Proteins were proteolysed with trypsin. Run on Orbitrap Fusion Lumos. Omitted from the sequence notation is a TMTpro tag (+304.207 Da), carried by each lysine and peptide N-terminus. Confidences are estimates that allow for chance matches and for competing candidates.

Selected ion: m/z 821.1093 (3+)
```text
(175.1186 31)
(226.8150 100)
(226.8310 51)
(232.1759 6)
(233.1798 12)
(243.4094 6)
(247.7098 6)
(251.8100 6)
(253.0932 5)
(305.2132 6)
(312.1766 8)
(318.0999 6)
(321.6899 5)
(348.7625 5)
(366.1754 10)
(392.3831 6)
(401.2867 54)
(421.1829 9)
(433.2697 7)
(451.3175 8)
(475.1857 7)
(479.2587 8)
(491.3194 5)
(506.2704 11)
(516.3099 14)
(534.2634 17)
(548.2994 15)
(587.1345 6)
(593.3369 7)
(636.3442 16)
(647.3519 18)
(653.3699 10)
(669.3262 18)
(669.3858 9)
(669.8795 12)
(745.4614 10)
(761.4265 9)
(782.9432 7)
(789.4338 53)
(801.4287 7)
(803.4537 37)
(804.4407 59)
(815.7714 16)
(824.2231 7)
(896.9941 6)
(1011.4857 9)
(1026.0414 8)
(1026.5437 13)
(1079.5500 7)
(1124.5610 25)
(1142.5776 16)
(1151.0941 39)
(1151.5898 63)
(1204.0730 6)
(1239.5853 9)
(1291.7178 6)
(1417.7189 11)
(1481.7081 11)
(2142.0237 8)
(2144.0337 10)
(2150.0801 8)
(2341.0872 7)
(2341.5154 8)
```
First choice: QDEKLDINIDEEVHR
Confidence: high, 99%
Monoisotopic mass: 2460.3106 Da; Precursor error: -1.8 ppm; Neutral mass: 2460.306 Da; Order not fixed by the main ion series: E3-L5, I9-D10
Assignments:
```text
(175.1186 31) <y1>
(226.8150 100) <none>
(226.8310 51) <none>
(232.1759 6) <none>
(233.1798 12) <none>
(243.4094 6) <none>
(247.7098 6) <none>
(251.8100 6) <none>
(253.0932 5) <none>
(305.2132 6) <tag ion>
(312.1766 8) <y2>
(318.0999 6) <none>
(321.6899 5) <none>
(348.7625 5) <none>
(366.1754 10) <none>
(392.3831 6) <none>
(401.2867 54) <none>
(421.1829 9) <none>
(433.2697 7) <b1>
(451.3175 8) <none>
(475.1857 7) <none>
(479.2587 8) <none>
(491.3194 5) <none>
(506.2704 11) <none>
(516.3099 14) <none>
(534.2634 17) <none>
(548.2994 15) <b2>
(587.1345 6) <none>
(593.3369 7) <none>
(636.3442 16) <none>
(647.3519 18) <none>
(653.3699 10) <none>
(669.3262 18) <y5>
(669.3858 9) <b6++>
(669.8795 12) <none>
(745.4614 10) <none>
(761.4265 9) <none>
(782.9432 7) <b8++>
(789.4338 53) <none>
(801.4287 7) <none>
(803.4537 37) <none>
(804.4407 59) <none>
(815.7714 16) <none>
(824.2231 7) <none>
(896.9941 6) <b10++>
(1011.4857 9) <y8>
(1026.0414 8) <b12++>
(1026.5437 13) <b12++ 13C>
(1079.5500 7) <none>
(1124.5610 25) <y9>
(1142.5776 16) <none>
(1151.0941 39) <none>
(1151.5898 63) <none>
(1204.0730 6) <none>
(1239.5853 9) <y10>
(1291.7178 6) <none>
(1417.7189 11) <none>
(1481.7081 11) <none>
(2142.0237 8) <none>
(2144.0337 10) <none>
(2150.0801 8) <none>
(2341.0872 7) <none>
(2341.5154 8) <none>
```